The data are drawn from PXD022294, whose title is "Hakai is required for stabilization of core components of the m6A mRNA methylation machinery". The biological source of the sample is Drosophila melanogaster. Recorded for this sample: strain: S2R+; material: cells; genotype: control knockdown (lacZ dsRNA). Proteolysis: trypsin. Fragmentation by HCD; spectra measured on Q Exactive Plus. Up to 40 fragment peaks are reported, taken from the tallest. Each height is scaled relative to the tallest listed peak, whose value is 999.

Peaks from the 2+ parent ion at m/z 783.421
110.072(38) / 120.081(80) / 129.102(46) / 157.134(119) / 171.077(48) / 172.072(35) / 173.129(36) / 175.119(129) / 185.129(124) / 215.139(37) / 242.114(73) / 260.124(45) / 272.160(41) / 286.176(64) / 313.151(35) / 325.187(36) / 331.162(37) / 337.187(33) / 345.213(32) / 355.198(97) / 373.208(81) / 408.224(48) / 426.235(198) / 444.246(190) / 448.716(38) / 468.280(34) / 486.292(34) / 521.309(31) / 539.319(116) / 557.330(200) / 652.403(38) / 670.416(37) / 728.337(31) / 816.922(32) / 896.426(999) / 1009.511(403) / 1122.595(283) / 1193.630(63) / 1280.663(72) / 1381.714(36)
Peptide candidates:
1) AITSAILPAGFSFDR | 50%
2) AITSALLPAGFSFDR | 50%
Leucine and isoleucine cannot be told apart here.
Peaks accounted for for the first candidate: 120.081 = F immonium, 157.134 = a2, 175.119 = y1, 185.129 = b2, 215.139 = internal-IT, 242.114 = internal-TSA-H2O, 260.124 = internal-TSA, 272.160 = internal-SAI, 286.176 = b3, 345.213 = a4, 355.198 = b4-H2O, 373.208 = b4, 426.235 = b5-H2O, 444.246 = b5, 448.716 = y8 2+, 539.319 = b6-H2O, 557.330 = b6, 652.403 = b7-H2O, 670.416 = b7, 728.337 = y6, 896.426 = y8, 1009.511 = y9, 1122.595 = y10, 1193.630 = y11, 1280.663 = y12, 1381.714 = y13